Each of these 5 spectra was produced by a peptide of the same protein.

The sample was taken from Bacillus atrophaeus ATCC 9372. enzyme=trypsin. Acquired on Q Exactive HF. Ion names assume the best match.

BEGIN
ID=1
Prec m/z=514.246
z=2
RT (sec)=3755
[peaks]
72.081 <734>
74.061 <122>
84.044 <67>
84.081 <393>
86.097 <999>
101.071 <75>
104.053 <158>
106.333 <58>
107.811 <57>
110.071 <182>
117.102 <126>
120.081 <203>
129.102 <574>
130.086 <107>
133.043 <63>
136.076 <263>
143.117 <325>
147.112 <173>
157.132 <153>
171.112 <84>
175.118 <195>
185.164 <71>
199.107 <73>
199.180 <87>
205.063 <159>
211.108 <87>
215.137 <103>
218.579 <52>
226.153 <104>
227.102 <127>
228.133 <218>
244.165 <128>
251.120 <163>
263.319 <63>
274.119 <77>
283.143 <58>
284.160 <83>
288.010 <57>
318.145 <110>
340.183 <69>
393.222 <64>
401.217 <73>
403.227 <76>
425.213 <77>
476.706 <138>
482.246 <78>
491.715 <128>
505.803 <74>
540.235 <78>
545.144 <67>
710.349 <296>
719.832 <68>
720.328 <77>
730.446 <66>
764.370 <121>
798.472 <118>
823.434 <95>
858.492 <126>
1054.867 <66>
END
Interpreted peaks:
175.118  y1 +R
425.213  y3 +YS
540.235  y4 +D
710.349  y6 +GL
823.434  y7 +L
205.063  b2 +M[+15.9949]G
318.145  b3 +L
482.246  p-CH4SO^2
228.133  int. GLG
86.097  immonium L/I
104.053  immonium M
136.076  immonium Y
Assignment: M[+15.9949]GLGLDYSR
Certainty: 95%

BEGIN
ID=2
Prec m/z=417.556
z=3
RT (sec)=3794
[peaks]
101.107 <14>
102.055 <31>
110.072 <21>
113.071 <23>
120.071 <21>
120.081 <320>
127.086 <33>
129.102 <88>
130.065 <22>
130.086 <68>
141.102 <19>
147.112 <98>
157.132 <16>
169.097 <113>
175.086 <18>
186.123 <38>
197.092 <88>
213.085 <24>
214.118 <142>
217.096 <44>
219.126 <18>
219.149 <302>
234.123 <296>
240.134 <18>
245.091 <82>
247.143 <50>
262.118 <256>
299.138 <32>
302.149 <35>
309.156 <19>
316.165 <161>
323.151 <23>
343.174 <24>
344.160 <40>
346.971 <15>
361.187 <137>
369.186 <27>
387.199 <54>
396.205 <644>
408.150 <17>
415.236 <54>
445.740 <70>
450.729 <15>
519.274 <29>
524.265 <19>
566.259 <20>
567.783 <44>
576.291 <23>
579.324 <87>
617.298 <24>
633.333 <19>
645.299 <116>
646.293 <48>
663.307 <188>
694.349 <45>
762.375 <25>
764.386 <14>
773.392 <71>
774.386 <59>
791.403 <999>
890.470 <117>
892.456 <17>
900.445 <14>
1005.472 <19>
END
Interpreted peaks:
147.112  y1 +K
579.324  y4 +RFE
694.349  y5 +D
791.403  y6 +P
396.205  y6^2
890.470  y7 +V
445.740  y7^2
519.274  y8^2 +F
576.291  y9^2 +N
214.118  b2 +VN
361.187  b3 +F
129.102  y1-H2O
130.086  y1-NH3
773.392  y6-H2O
387.199  y6-H2O^2
567.783  y9-NH3^2
197.092  b2-NH3
343.174  b3-H2O
344.160  b3-NH3
186.123  a2
213.085  int. PD
219.149  int. FV-CO
234.123  int. NF-CO
247.143  int. FV
262.118  int. NF
369.186  int. PDR
645.299  int. PDRFE
101.107  immonium K
102.055  immonium E
120.081  immonium F
Assignment: VNFVPDRFEK
Certainty: 99%

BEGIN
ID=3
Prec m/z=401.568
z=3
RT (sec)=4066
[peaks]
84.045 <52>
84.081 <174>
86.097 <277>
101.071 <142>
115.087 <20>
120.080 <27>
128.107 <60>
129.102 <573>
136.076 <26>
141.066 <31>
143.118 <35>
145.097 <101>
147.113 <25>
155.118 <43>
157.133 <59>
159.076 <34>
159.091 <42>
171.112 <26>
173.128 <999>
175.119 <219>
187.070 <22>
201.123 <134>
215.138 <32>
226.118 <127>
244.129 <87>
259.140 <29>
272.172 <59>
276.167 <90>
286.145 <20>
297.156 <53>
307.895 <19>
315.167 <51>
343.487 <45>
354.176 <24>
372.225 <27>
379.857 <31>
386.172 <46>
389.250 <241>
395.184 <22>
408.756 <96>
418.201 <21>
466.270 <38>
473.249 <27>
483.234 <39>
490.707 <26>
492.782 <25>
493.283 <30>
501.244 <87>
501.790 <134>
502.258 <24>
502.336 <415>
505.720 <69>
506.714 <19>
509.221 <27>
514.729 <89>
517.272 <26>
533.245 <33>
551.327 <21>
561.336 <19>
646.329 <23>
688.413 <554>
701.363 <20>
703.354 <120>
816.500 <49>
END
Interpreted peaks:
175.119  y1 +R
276.167  y2 +T
389.250  y3 +L
502.336  y4 +I
688.413  y5 +W
816.500  y6 +K
408.756  y6^2
466.270  y7^2 +D
501.790  y8^2 +A
551.327  y9^2 +V
201.123  b2 +TV
701.363  b6
259.140  y2-NH3
372.225  y3-NH3
492.782  y8-H2O^2
173.128  a2
143.118  int. VA-CO
159.076  int. AD-CO
171.112  int. VA
187.070  int. AD
215.138  int. LT
244.129  int. DK
315.167  int. ADK
501.244  int. ADKW
84.081  immonium K-NH3
86.097  immonium L/I
159.091  immonium W
493.283  y8-H2O^2 13C
Assignment: TVADKWILTR
Certainty: 99%

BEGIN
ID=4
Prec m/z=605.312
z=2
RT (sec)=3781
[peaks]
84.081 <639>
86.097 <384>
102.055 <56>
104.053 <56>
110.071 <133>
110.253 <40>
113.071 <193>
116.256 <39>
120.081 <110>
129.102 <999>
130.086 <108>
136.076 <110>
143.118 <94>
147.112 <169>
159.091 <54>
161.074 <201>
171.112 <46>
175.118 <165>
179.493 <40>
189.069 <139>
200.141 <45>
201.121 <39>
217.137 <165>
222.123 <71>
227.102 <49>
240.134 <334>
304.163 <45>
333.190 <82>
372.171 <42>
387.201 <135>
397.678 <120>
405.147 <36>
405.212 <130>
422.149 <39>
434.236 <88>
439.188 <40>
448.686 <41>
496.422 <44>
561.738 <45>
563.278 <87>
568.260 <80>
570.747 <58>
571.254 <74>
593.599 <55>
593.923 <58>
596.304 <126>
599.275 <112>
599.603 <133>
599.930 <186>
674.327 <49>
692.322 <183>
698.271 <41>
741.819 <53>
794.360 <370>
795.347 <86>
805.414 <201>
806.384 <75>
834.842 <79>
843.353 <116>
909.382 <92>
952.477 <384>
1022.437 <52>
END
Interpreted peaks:
147.112  y1 +K
333.190  y2 +W
434.236  y3 +T
563.278  y4 +E
692.322  y5 +E
805.414  y6 +L
952.477  y7 +F
405.212  b3 +EKF
129.102  y1-H2O
130.086  y1-NH3
240.134  b2-H2O
387.201  b3-H2O
102.055  a1
596.304  p-H2O^2
84.081  immonium K-NH3
86.097  immonium L/I
120.081  immonium F
159.091  immonium W
Assignment: EKFLEETWK
Certainty: 99%

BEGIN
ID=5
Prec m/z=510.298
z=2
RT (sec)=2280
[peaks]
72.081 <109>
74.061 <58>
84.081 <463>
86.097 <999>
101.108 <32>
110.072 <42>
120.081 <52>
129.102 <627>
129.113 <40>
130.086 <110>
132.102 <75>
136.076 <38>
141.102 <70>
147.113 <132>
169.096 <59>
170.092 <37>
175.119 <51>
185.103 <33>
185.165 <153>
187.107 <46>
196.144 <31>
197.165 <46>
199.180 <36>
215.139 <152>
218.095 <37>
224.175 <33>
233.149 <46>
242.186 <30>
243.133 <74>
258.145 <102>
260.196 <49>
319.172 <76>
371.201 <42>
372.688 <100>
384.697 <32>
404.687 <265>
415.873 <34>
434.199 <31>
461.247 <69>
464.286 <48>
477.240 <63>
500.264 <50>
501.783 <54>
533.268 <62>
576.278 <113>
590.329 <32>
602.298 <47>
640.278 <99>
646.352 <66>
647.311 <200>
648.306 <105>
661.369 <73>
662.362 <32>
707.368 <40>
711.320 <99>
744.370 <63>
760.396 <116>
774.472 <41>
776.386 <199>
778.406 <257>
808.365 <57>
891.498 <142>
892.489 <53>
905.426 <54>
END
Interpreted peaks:
147.113  y1 +K
260.196  y2 +I
464.286  y4 +GF
707.368  y6 +NE
778.406  y7 +A
891.498  y8 +L
242.186  b2 +KL
760.396  b7
129.102  y1-H2O
130.086  y1-NH3
224.175  b2-H2O
101.108  a1
501.783  p-NH3^2
84.081  immonium K-NH3
86.097  immonium L/I
120.081  immonium F
Assignment: KLANEGFIK
Certainty: 99%

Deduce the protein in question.
Valine--tRNA ligase (valS, A0ABN3ZE92).

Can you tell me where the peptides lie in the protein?
EKFLEETWK (114-122), MGLGLDYSR (138-146), VNFVPDRFEK (385-394), TVADKWILTR (605-614), KLANEGFIK (839-847).

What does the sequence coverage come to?
47 of its 880 residues (5%).